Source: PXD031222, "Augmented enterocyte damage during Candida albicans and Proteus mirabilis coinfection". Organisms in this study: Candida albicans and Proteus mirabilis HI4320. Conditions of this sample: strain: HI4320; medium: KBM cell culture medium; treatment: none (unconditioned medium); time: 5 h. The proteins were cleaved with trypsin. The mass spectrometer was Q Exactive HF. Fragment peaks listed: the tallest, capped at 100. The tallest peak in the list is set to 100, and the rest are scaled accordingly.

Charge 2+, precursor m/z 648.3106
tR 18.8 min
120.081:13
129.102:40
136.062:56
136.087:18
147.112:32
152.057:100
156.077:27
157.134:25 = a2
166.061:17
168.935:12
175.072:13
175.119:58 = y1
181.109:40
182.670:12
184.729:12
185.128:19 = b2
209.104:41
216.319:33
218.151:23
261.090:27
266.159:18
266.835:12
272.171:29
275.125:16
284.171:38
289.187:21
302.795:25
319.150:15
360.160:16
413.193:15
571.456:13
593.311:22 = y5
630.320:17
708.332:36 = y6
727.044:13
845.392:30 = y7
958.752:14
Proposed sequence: ALEHHDSIMSR (prob. 99%)
Precursor error: -1.7 ppm; Matched intensity: 20%; Bond coverage: 5 of 10; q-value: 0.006; Precursor neutral mass: 1294.607 Da; Residues whose order the peaks leave open: A1-L2, E3-H4, S7-S10